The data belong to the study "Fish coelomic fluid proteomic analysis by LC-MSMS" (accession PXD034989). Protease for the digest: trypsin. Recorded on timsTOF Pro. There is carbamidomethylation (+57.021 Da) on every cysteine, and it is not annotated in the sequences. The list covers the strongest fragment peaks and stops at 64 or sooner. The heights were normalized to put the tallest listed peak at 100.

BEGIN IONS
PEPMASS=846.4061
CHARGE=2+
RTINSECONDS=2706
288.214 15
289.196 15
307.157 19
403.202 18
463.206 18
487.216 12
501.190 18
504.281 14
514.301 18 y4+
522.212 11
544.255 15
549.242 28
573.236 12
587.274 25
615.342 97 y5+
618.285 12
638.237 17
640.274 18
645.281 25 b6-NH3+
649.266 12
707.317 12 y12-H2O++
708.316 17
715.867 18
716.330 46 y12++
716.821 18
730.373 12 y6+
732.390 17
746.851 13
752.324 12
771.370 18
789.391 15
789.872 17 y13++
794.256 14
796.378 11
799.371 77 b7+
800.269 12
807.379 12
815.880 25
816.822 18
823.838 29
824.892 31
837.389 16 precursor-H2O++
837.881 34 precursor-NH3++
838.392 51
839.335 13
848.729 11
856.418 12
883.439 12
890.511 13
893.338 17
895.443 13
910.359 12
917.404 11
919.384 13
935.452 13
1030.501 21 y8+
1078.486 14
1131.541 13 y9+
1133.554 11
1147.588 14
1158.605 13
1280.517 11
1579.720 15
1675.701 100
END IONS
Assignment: LFEGNTHYDTPELR
Conf.: 0.85
Could also be: IFEGNTHYDTPELR (0.10)
The I/L forms fit the peaks equally well.
PTMs: none
Formula: C75H110N20O25
Monoisotopic mass: 1690.7951 Da
Mass error: +1.5 ppm
Bonds covered: 8 of 13